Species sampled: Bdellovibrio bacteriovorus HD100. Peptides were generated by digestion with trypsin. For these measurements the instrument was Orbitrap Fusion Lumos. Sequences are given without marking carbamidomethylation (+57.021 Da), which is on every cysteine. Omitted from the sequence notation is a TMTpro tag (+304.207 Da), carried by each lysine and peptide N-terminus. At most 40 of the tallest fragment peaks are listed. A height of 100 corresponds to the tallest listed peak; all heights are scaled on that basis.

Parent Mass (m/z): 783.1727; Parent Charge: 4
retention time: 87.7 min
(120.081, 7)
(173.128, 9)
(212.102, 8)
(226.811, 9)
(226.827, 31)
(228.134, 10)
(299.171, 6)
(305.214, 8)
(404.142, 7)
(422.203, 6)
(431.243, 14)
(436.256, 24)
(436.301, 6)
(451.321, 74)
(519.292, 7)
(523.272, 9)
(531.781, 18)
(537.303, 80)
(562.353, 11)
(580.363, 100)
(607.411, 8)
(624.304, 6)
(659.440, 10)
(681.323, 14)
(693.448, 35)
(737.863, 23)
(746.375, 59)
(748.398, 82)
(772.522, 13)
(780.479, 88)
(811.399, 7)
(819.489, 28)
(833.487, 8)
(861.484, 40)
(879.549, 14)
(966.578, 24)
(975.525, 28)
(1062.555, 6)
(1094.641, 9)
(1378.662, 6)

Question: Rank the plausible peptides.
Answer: MTPNLNSSDNLFVANLQSVSLEK (almost certain)

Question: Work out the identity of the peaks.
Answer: [(120.081, "immonium F"), (212.102, "internal-PN"), (228.134, "internal-NL"), (299.171, "internal-ANL"), (305.214, "tag ion"), (404.142, "internal-NSSD"), (436.256, "b1"), (451.321, "y1"), (519.292, "b2-H2O"), (537.303, "b2"), (562.353, "y2-H2O"), (580.363, "y2"), (693.448, "y3"), (748.398, "b4"), (780.479, "y4"), (833.487, "a5"), (861.484, "b5"), (879.549, "y5"), (966.578, "y6"), (975.525, "b6"), (1062.555, "b7"), (1094.641, "y7"), (1378.662, "b10")]
Likely also present: GALLLVSDNPMIPDGVK/3 at m/z 783.12, with y3 607.411, b4 659.440, b5 772.522, y5 819.489